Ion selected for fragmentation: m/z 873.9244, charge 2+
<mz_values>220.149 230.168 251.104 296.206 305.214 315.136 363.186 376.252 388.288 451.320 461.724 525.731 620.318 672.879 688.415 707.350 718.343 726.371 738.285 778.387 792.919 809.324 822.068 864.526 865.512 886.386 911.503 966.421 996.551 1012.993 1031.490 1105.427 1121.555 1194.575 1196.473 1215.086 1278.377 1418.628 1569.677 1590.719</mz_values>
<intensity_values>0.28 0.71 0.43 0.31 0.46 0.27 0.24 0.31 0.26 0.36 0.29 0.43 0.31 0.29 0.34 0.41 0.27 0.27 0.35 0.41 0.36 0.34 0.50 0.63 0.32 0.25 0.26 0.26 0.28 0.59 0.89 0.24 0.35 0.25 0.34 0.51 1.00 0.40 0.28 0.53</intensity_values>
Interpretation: [TMTpro]-ADESAENC[Carbamidomethyl]DK[TMTpro]
Estimated confidence: leaning, 80%
Alternative assignments: other - doubtful, 20%
Neutral mass: 1745.834 Da
Peak labels: [(305.214, "tag ion"), (778.387, "b5"), (707.350, "b4"), (451.320, "y1"), (620.318, "b3"), (376.252, "b1"), (726.371, "y3")]

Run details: Species: Homo sapiens. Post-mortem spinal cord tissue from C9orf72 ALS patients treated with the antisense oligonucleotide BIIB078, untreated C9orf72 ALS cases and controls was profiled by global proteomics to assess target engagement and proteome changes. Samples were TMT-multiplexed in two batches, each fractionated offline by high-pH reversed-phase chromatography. Recorded for this sample: run type: fraction series; material: spinal cord tissue; extract: high-pH reversed-phase peptide fraction; fraction: 23. The enzyme used for digestion was trypsin. Acquisition: HCD on Orbitrap Astral.